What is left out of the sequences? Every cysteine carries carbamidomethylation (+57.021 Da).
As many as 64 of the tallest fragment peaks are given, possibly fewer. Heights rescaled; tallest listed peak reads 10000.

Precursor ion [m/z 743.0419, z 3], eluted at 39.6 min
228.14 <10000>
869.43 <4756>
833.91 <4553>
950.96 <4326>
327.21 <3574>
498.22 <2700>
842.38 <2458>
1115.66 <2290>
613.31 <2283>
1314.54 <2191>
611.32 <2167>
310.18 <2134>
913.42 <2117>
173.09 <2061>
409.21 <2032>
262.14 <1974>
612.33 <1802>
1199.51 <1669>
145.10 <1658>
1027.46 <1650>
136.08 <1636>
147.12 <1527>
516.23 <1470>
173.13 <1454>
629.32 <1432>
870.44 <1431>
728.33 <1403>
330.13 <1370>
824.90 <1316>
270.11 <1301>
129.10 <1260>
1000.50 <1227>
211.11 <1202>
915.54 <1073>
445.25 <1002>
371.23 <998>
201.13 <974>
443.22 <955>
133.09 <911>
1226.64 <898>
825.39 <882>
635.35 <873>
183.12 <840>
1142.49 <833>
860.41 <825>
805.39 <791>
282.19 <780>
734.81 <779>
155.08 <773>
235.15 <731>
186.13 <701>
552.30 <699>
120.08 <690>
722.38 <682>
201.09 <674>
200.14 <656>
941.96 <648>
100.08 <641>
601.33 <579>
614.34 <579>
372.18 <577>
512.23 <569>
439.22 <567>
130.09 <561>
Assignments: 147.12 = y1, 310.18 = y2, 439.22 = y3, 635.35 = y5, 722.38 = y6, 1226.64 = y11, 805.39 = y14++, 833.91 = y15++, 869.43 = y16++, 950.96 = y17++, 1000.50 = y18++, 228.14 = b2, 327.21 = b3, 129.10 = y1-H2O, 130.09 = y1-NH3, 824.90 = y15-H2O++, 825.39 = y15-NH3++, 860.41 = y16-H2O++, 941.96 = y17-H2O++, 211.11 = b2-NH3, 200.14 = a2, 136.08 = immonium Y
What it could be: {"LNVYAGTEH[Oxidation]PHAAQSPVEYK": 0.70, "something else": 0.30}
Measured neutral mass: 2226.104 Da

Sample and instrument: Protease: trypsin. How were the spectra acquired? On Q Exactive HF-X, using HCD.